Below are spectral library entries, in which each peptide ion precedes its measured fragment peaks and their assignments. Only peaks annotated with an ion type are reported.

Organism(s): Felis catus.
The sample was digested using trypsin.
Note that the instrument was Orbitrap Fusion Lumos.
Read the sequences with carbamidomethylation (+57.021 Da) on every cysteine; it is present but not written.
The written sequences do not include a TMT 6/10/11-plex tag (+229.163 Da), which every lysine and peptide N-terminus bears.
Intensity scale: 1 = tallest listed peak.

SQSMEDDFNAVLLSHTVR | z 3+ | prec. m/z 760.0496
(102.055 | 0.032) = immonium E, (104.052 | 0.038) = immonium M, (110.071 | 0.092) = immonium H, (120.080 | 0.488) = immonium F, (175.118 | 0.106) = y(1), (225.098 | 0.039) = SH internal, (230.170 | 0.100) = tag ion, (262.118 | 0.067) = FN internal, (274.187 | 0.032) = y(2), (317.201 | 0.039) = b(1)
(342.092 | 0.035) = EDD-H2O internal, (356.708 | 0.031) = y(6)²⁺, (360.103 | 0.053) = EDD internal, (375.234 | 0.041) = y(3), (445.260 | 0.115) = b(2), (462.784 | 0.027) = y(8)²⁺, (495.267 | 0.031) = y(4)-NH3, (512.293 | 0.109) = y(4), (514.282 | 0.047) = b(3)-H2O, (532.292 | 0.182) = b(3)
(599.325 | 0.313) = y(5), (635.338 | 0.037) = a(4), (663.332 | 0.337) = b(4), (694.400 | 0.038) = y(6)-H2O, (712.409 | 0.415) = y(6), (764.380 | 0.032) = a(5), (792.374 | 0.222) = b(5), (807.482 | 0.048) = y(7)-H2O, (825.492 | 0.765) = y(7), (907.401 | 0.195) = b(6)
(924.560 | 0.333) = y(8), (995.596 | 0.212) = y(9), (1004.419 | 0.068) = b(7)-H2O, (1022.427 | 1.000) = b(7), (1109.639 | 0.156) = y(10), (1169.495 | 0.198) = b(8), (1283.537 | 0.079) = b(9), (1354.570 | 0.081) = b(10)
Confidence: firm

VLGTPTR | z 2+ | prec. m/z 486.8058
(112.087 | 0.107) = immonium R-NH3, (158.092 | 0.161) = y(1)-NH3, (175.118 | 0.885) = y(1), (230.170 | 1.000) = tag ion, (259.140 | 0.119) = y(2)-NH3, (301.243 | 0.292) = a(1), (329.238 | 0.443) = b(1), (356.192 | 0.442) = y(3)-NH3, (373.219 | 0.115) = y(3), (442.322 | 0.240) = b(2)
(477.799 | 0.233) = precursor-H2O²⁺, (499.343 | 0.376) = b(3), (531.288 | 0.193) = y(5), (572.396 | 0.260) = a(4), (582.379 | 0.174) = b(4)-H2O, (600.391 | 0.944) = b(4), (644.371 | 0.580) = y(6), (770.501 | 0.065) = a(6), (798.489 | 0.182) = b(6)
Confidence: firm

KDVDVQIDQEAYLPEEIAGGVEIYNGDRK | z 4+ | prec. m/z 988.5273
(136.075 | 0.157) = immonium Y, (230.170 | 0.246) = tag ion, (356.144 | 0.275) = PEE internal, (376.275 | 0.153) = y(1), (458.778 | 0.284) = b(4)²⁺, (508.312 | 0.135) = b(5)²⁺, (572.341 | 0.572) = b(6)²⁺, (612.333 | 0.193) = y(8)²⁺, (628.884 | 0.281) = b(7)²⁺, (686.398 | 0.579) = b(8)²⁺
(718.885 | 0.197) = y(11)²⁺, (750.423 | 0.305) = b(9)²⁺, (754.408 | 0.308) = y(12)²⁺, (814.946 | 1.000) = b(10)²⁺, (850.465 | 0.719) = b(11)²⁺, (875.465 | 0.192) = y(14)²⁺, (916.548 | 0.153) = b(4), (931.998 | 0.570) = b(12)²⁺, (979.521 | 0.158) = b(13)-H2O²⁺, (1045.061 | 0.211) = y(17)²⁺
(1126.595 | 0.138) = y(18)²⁺
Confidence: firm